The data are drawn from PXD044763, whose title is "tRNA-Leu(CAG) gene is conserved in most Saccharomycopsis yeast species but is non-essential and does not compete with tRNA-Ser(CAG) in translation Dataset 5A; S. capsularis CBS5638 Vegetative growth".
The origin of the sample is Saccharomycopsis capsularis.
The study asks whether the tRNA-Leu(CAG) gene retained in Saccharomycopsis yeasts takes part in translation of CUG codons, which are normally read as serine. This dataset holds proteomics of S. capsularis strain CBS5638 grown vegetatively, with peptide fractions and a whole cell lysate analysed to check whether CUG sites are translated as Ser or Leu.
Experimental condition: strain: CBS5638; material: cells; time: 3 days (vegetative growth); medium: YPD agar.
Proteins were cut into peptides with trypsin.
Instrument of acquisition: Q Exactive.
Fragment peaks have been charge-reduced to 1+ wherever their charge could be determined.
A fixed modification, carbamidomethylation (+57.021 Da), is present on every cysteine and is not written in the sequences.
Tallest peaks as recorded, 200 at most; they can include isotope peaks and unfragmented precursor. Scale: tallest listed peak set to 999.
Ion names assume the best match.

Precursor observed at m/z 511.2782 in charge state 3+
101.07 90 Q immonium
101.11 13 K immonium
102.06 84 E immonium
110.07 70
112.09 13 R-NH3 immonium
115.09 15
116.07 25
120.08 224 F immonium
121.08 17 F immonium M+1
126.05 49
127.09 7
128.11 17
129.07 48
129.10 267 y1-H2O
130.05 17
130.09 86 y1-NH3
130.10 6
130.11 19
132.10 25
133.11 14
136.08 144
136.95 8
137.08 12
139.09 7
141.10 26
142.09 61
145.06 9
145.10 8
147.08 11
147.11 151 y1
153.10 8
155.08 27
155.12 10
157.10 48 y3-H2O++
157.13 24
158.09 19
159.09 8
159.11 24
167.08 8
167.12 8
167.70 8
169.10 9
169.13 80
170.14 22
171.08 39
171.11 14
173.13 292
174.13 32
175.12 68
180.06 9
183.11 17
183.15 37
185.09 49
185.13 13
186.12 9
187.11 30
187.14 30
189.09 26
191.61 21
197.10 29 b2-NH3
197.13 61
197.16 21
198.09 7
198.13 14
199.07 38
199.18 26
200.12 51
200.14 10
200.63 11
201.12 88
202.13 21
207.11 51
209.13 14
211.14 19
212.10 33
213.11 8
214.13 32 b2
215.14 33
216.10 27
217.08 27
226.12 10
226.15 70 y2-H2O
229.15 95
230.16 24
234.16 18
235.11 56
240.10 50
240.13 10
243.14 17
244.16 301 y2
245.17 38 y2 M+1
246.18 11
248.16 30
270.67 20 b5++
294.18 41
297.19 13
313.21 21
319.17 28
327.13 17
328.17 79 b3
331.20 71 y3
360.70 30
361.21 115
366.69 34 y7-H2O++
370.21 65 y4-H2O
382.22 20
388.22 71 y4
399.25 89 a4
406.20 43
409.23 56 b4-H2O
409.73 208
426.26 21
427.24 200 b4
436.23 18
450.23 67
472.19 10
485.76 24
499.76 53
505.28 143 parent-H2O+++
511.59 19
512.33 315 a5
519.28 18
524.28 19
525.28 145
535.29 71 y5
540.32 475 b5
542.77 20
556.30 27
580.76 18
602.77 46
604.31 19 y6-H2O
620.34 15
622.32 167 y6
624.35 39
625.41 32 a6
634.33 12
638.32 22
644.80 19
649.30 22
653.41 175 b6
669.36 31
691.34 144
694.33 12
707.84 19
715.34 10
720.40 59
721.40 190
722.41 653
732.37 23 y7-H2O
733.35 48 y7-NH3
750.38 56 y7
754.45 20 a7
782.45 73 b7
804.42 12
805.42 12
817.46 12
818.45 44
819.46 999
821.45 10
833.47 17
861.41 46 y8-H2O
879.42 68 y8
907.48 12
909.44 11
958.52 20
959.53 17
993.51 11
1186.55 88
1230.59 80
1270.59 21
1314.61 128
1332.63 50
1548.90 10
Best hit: GRNVLIEQSFGSPK
Match probability: 0.99
Theoretical neutral mass: 1530.8154 Da
Precursor mass error: -1.7 ppm
Bond coverage: 12 of 13
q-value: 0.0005
Protein: Chaperone ATPase (DASC09_038760, A0AAV5QPB2)
Position in protein: 56-69
Precursor neutral mass: 1530.813 Da
Order not fixed by the main ion series: G1-R2